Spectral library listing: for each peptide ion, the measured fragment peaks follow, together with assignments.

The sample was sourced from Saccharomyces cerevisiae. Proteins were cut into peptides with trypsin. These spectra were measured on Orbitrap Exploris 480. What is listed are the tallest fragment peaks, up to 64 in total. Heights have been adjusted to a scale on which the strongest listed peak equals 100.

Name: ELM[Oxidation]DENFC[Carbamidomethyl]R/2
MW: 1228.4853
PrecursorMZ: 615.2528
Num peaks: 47
102.055 7 a1
104.526 4
120.082 7 immonium F
136.076 3
147.113 4
175.118 27 y1
180.102 6
197.128 18
199.071 5
215.139 51 a2
225.125 3 b2-H2O
243.134 5 b2
263.070 10 internal M[Oxidation]D
306.820 3
308.162 7
318.123 5 y2-NH3
325.188 6
335.150 26 y2
372.159 36 b3-H2O
423.186 5
453.183 9
462.186 17
465.192 5 y3-NH3
482.219 23 y3
487.187 10 b4-H2O
524.242 4
556.238 4
556.727 4
565.246 7
565.733 5
574.245 8
579.230 7 y4-NH3
596.258 58 y4
597.333 5
707.296 15 y5-H2O
708.283 9 y5-NH3
725.300 40 y5
805.285 9
813.329 4
822.315 8 y6-H2O
823.310 8 y6-NH3
840.331 100 y6
850.322 7
888.331 4
905.391 4
923.363 39 y7-CH4SO
987.360 27 y7
Probability correct: 0.99

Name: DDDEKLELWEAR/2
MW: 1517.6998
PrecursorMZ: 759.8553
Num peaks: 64
102.055 3 immonium E
105.070 5
107.049 3
117.070 5
119.086 3
120.080 4
123.080 4
125.060 5
129.102 48
131.086 7
133.101 4
139.075 3
145.102 3
147.080 3
149.096 5
151.075 4
157.101 4
169.102 3
175.120 12 y1
185.056 4
193.122 4
201.125 3
203.066 4 a2
219.138 4
231.060 14 b2
240.134 15
245.077 8 internal DE
246.156 24 y2
304.161 5
328.076 3 b3-H2O
346.088 28 b3
375.197 9 y3
447.135 6 a4
457.118 4 b4-H2O
467.157 3
475.132 11 b4
522.795 15 y8^2
561.277 26 y4
578.312 6 y9-H2O^2
585.213 4 b5-H2O
587.319 7 y9^2
603.226 3 b5
630.330 5
644.830 7 y10^2
674.362 34 y5
688.308 3
698.303 8 b6-H2O
702.346 7 y11^2
716.307 15 b6
741.360 7
742.352 3
750.858 6 precursor-H2O^2
751.347 7 precursor-NH3^2
781.458 3
783.472 4
785.400 5 y6-H2O
803.404 80 y6
845.346 6 b7
916.488 100 y7
958.434 4 b8
1044.583 30 y8
1173.625 8 y9
1202.644 4
1288.650 3 y10
Probability correct: 0.99